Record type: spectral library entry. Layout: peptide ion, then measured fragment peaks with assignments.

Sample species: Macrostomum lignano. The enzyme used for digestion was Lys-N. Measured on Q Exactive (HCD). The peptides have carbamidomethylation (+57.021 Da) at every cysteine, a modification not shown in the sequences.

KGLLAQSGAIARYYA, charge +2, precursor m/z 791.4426
```
101.072  7.4 (immonium Q)
101.108  13.5 (a1)
110.072  9.2
120.081  16.4
129.103  93.6
136.076  40.3 (immonium Y)
143.118  6.4 (internal-GL-28)
155.118  12.2
168.113  12.6 (b2-18)
169.098  13.6 (b2-17)
171.113  11.4 (internal-GL)
178.054  39.5
185.129  7.2 (internal-LA)
186.124  21.0 (b2)
197.165  37.0
199.181  10.4 (internal-LL-28)
200.103  7.3 (internal-AQ)
209.388  7.5
210.026  9.6
211.119  6.8
216.098  6.5 (internal-QS)
227.176  8.5 (internal-LL)
253.119  8.9 (y2)
271.213  19.3 (a3)
281.198  28.3 (b3-18)
282.182  16.5 (b3-17)
284.197  22.2 (internal-GLL)
299.208  53.4 (b3)
327.133  6.6 (internal-YY)
355.234  9.0 (internal-GLLA)
367.271  7.7
370.245  24.0
384.297  45.6 (a4)
394.282  9.6 (b4-18)
410.240  6.4
412.292  52.3 (b4)
438.308  7.1
455.334  25.0 (a5)
483.330  35.1 (b5)
500.356  8.3
572.283  10.2 (y4)
583.855  15.0 (b12(2+))
594.362  7.6 (b6-17)
611.388  9.8 (b6)
643.321  21.4 (y5)
651.391  7.2
665.386  8.2 (b13(2+))
732.920  9.4
746.919  9.2 (b14(2+))
755.924  9.0
756.411  16.9 (y6)
782.437  8.5 (precursor-18(2+))
782.934  14.9 (precursor-17(2+))
826.480  7.8 (b9)
827.436  9.1 (y7)
884.464  44.6 (y8)
971.496  81.1 (y9)
1081.545  8.5 (y10-18)
1082.532  13.9 (y10-17)
1099.555  73.3 (y10)
1170.592  100.0 (y11)
1283.676  40.9 (y12)
1396.759  7.1 (y13)
1453.783  30.2 (y14)
```
Match probability: 0.99

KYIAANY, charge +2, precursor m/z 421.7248
```
101.108  3.9 (a1)
102.056  2.2
107.050  4.4
110.072  7.2
115.087  13.0 (internal-AA-28)
116.071  3.5
119.050  8.7
120.081  5.6
123.044  5.9
129.103  31.7
136.076  100.0 (immonium Y)
143.082  15.8 (internal-AA)
147.044  5.2
155.118  16.7
156.077  2.1
157.134  3.1 (internal-IA-28)
165.055  40.2
175.119  3.3
182.082  41.8 (y1)
185.129  6.3 (internal-IA)
186.088  5.1 (internal-AN)
188.071  3.3
197.165  9.6
198.124  3.6
205.098  5.5
211.302  2.9
216.066  5.5
233.093  12.3
237.087  4.7
247.144  4.0
249.160  5.7 (internal-YI-28)
250.119  2.4
256.166  2.4 (internal-IAA)
257.125  4.2 (internal-AAN)
258.108  2.5
261.087  6.8
262.071  8.8
264.171  4.5 (a2)
269.161  2.1
274.156  6.7 (b2-18)
275.139  3.2 (b2-17)
277.155  5.6 (internal-YI)
279.098  7.6 (y2-17)
292.166  6.7 (b2)
296.124  4.9 (y2)
304.129  17.6
335.208  6.1
348.192  5.9 (internal-YIA)
350.135  2.9 (y3-17)
363.203  5.4
370.212  3.7 (internal-IAAN)
375.167  3.2
377.256  3.9 (a3)
387.240  14.3 (b3-18)
405.250  17.5 (b3)
434.240  2.8
448.293  6.5 (a4)
458.277  4.9 (b4-18)
476.288  43.4 (b4)
519.330  4.3 (a5)
547.325  16.9 (b5)
644.340  6.7 (b6-17)
661.369  3.6 (b6)
662.353  3.8
```
Match probability: 0.99

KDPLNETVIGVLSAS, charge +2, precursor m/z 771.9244
```
102.056  13.4 (immonium E)
106.051  12.0 (y1)
110.072  18.4
120.081  100.0
129.103  77.1 (internal-GV-28)
131.082  36.3
134.045  7.3
136.076  43.6
157.098  13.0 (internal-GV)
159.077  85.9 (y2-18)
159.092  7.1
166.087  15.1
171.113  13.4 (internal-IG)
173.129  14.2 (internal-TV-28)
177.087  33.3 (y2)
178.054  8.7
183.113  27.0 (internal-TV-18)
183.150  15.2 (internal-PL-28)
185.165  6.9 (internal-VI-28)
201.124  36.3 (internal-TV)
211.145  15.1 (internal-PL)
213.160  7.7 (internal-VI)
226.119  14.2 (b2-18)
242.150  7.8
244.093  8.1 (internal-NE)
244.129  18.2 (b2)
246.109  38.6 (y3-18)
254.150  21.7
256.166  7.1
264.120  18.1 (y3)
270.181  26.5 (internal-VIG)
282.181  10.0
297.156  9.9
325.187  12.1 (internal-PLN)
339.203  16.1
357.213  14.8 (internal-GVLS)
359.193  13.2 (y4-18)
377.204  12.4 (y4)
390.698  7.8 (b7-18(2+))
410.239  9.9
440.234  13.9 (b8-18(2+))
449.238  9.4 (b8(2+))
454.230  15.6 (internal-PLNE)
454.266  9.8 (b4)
505.781  7.3 (b9(2+))
525.781  6.9 (b10-17(2+))
534.291  25.8 (b10(2+))
537.268  9.7
555.277  10.8 (internal-PLNET)
636.336  13.4
653.291  7.6
654.347  11.1 (internal-PLNETV)
697.353  10.9 (b6)
752.357  10.6
767.435  10.2
798.401  15.6 (b7)
865.438  6.9
879.462  8.3 (b8-18)
897.470  45.5 (b8)
1010.554  28.8 (b9)
1049.564  7.1 (b10-18)
1050.556  7.9 (b10-17)
1067.575  92.6 (b10)
1166.643  53.8 (b11)
```
Match probability: 0.98

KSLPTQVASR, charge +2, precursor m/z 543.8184
```
101.072  1.9 (immonium Q)
101.108  8.4 (a1)
110.072  4.5
112.088  1.8 (immonium R-17)
115.087  1.3
116.071  1.6
120.081  3.3
129.103  61.6
133.043  2.0
136.076  1.6
151.087  2.1
153.102  1.9
168.113  1.5
169.097  2.1
171.113  4.2 (internal-VA)
173.129  2.8 (internal-SL-28)
175.119  7.0 (y1)
179.049  3.5
181.097  3.3
181.134  1.3
183.149  1.5
186.124  1.6
197.165  10.8
198.124  7.6 (b2-18)
199.108  6.6 (b2-17)
201.124  1.4 (internal-SL)
216.135  7.0 (b2)
262.152  1.9 (y2)
265.203  2.0
276.171  4.5
281.198  7.2
283.214  1.6
290.081  1.3
293.197  10.0
294.182  3.2
299.208  5.4
301.224  2.4 (a3)
309.156  2.3 (internal-PTQ-18)
311.208  5.9 (b3-18)
312.192  2.3 (b3-17)
327.167  4.0 (internal-PTQ)
329.219  10.4 (b3)
333.188  4.5 (y3)
379.712  14.0 (y7(2+))
426.236  2.8 (internal-PTQV)
432.257  5.0 (y4)
436.254  5.2 (y8(2+))
497.273  2.1 (internal-PTQVA)
534.815  3.1 (precursor-18(2+))
535.224  2.2
535.309  2.8 (precursor-17(2+))
560.316  6.0 (y5)
661.364  10.2 (y6)
714.391  1.7
740.406  3.9 (y7-18)
741.393  3.7 (y7-17)
754.281  2.7
758.417  100.0 (y7)
871.501  17.1 (y8)
901.349  3.4
940.522  3.7 (y9-18)
958.369  14.3
958.532  35.5 (y9)
968.518  1.7
```
Match probability: 0.99

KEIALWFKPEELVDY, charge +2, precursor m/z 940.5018
```
101.108  8.7 (a1)
120.081  11.0 (immonium F)
129.102  100.0
130.065  7.1
133.061  12.3
136.076  19.5 (immonium Y)
155.118  10.7
159.092  32.5 (immonium W)
182.081  24.6 (y1)
185.129  10.3 (internal-IA)
185.165  8.8
197.165  23.4
199.108  12.1 (internal-PE-28)
215.103  17.6 (internal-VD)
215.139  8.1 (internal-EI-28)
227.103  30.0 (internal-PE)
240.135  44.7 (b2-18)
241.119  8.1 (b2-17)
243.134  12.7 (internal-EI)
251.103  8.3
258.145  30.1 (b2)
276.171  15.2 (internal-FK)
297.108  32.2 (y2)
298.213  8.2 (internal-IAL)
300.171  10.5 (internal-LW)
314.171  11.4 (internal-EIA)
329.182  11.8
334.155  7.3 (internal-WF)
343.234  8.2 (a3)
353.219  20.0 (b3-18)
356.146  49.2 (internal-PEE)
371.207  8.7 (internal-ALW)
371.230  40.4 (b3)
414.271  7.2 (a4)
441.235  7.7
442.267  34.6 (b4)
469.230  46.8 (internal-PEEL)
518.274  7.6 (internal-ALWF)
527.356  15.4 (a5)
540.303  8.0
555.351  58.0 (b5)
568.299  23.8 (internal-PEELV)
597.325  15.8
683.326  18.1 (internal-PEELVD)
686.370  7.8 (b11(2+))
696.395  21.5
713.443  8.3
728.914  12.0
741.431  28.5 (b6)
742.911  8.9 (b12(2+))
743.413  9.3 (b12(2+) isotope)
744.393  9.0
811.421  9.7
843.465  10.9
849.960  8.3 (b14(2+))
864.399  17.3 (y7)
888.499  28.8 (b7)
930.473  15.1
958.489  7.7
992.495  13.8 (y8)
1016.595  14.7 (b8)
1029.542  10.8
1139.563  8.8 (y9)
1325.640  10.1 (y10)
```
Match probability: 0.99